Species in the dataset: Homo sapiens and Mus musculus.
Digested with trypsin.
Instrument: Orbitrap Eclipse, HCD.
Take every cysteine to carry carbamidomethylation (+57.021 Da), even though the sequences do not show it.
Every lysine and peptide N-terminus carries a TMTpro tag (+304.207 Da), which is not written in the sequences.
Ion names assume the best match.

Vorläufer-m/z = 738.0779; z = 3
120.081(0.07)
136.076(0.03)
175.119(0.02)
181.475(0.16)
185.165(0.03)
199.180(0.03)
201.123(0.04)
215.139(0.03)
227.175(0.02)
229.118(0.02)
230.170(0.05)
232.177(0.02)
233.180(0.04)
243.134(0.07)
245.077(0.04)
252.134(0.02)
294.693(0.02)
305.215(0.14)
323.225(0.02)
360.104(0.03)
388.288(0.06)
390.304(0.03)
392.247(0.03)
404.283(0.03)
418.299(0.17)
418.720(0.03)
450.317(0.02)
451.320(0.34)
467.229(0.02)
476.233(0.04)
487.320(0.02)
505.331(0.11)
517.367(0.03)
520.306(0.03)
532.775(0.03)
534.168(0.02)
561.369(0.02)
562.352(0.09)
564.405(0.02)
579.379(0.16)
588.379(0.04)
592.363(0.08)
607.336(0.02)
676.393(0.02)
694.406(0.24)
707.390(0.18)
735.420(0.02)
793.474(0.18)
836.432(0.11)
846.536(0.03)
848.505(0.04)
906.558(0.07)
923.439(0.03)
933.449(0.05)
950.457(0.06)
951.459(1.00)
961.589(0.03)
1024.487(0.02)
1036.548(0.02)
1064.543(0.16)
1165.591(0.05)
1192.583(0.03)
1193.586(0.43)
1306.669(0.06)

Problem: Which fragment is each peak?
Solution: 199.180 is II-CO internal; 201.123 is DL-CO internal; 215.139 is LE-CO internal; 227.175 is II internal; 229.118 is DL internal; 243.134 is LE internal; 245.077 is DE internal; 305.215 is cleaved tag; 360.104 is DED internal; 390.304 is a1; 418.299 is b1; 451.320 is y1; 487.320 is b2-H2O; 505.331 is b2; 561.369 is y2-H2O; 562.352 is y2-NH3; 579.379 is y2; 592.363 is b3; 676.393 is y3-H2O; 694.406 is y3; 707.390 is b4; 793.474 is y4; 836.432 is b5; 906.558 is y5; 933.449 is b6-H2O; 951.459 is b6; 1036.548 is a7; 1064.543 is b7; 1165.591 is a8; 1193.586 is b8; 1306.669 is b9

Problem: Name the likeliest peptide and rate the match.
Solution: LSSDEDLEIIVDQK, 0.99